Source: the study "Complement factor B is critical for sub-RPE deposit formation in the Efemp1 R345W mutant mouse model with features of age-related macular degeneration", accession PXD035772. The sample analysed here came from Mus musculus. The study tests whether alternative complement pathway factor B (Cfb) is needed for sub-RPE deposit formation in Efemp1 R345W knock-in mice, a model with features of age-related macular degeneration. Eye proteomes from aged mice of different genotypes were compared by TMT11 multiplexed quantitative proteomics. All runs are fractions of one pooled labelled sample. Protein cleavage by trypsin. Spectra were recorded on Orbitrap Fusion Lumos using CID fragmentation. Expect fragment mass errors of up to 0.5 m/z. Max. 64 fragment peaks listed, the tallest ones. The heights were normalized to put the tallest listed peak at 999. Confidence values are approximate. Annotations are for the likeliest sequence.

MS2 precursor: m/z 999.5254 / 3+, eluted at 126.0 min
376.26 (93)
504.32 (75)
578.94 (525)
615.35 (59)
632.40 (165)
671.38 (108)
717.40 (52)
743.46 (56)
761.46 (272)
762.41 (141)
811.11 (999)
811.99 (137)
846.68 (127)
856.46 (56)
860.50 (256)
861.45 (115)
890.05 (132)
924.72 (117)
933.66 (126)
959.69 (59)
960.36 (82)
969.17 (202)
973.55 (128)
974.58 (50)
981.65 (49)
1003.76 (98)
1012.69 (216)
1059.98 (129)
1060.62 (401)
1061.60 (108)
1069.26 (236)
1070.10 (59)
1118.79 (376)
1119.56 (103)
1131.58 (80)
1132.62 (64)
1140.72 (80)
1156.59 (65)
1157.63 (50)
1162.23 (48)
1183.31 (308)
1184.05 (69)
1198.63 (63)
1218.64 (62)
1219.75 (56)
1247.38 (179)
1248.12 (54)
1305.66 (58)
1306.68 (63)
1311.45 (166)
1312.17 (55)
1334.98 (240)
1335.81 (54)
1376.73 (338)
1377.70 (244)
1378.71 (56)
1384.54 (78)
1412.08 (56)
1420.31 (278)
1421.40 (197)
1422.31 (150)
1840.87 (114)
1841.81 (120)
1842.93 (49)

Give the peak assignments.
376.26 = y1 +K(tmt) | 504.32 = y2 +Q | 632.40 = y3 +Q | 761.46 = y4 +E | 860.50 = y5 +V | 973.55 = y6 +L | 1060.62 = y7 +S | 1218.64 = y9 +SA | 1305.66 = y10 +S | 1376.73 = y11 +A | 1840.87 = y15 | 1140.72 = y19 2+ | 1334.98 = y23 2+ | 717.40 = b5 | 1156.59 = b9 | 578.94 = b9 2+ | 811.11 = b13 2+ | 846.68 = b14 2+ +A | 890.05 = b15 2+ +S | 933.66 = b16 2+ +S | 969.17 = b17 2+ +A | 1012.69 = b18 2+ +S | 1069.26 = b19 2+ +L | 1118.79 = b20 2+ +V | 1183.31 = b21 2+ +E | 1247.38 = b22 2+ +Q | 1311.45 = b23 2+ +Q | 615.35 = y3-NH3 | 743.46 = y4-H2O | 856.46 = b6-NH3 | 924.72 = b16-H2O 2+ | 1003.76 = b18-H2O 2+ | 1059.98 = b19-H2O 2+ | 762.41 = y4 13C | 861.45 = y5 13C | 974.58 = y6 13C | 1061.60 = y7 13C | 1157.63 = b9 13C | 1219.75 = y9 13C | 1377.70 = y11 13C | 1841.81 = y15 13C

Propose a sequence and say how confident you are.
(tmt)-VSATERPADFTTDASSASLVEQQK(tmt)
Confidence in the match: almost certain, 99%

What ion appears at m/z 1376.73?
That's y11 at m/z 1376.73, in other words the last 11 residues (ASSASLVEQQK), charge 1+.

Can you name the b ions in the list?
b5, b9, b13, b14, b15, b16, b17, b18, b19, b20, b21, b22 and b23.

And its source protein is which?
Death-inducer obliterator 1 (Dido1, Q8C9B9), residues 1446 to 1469.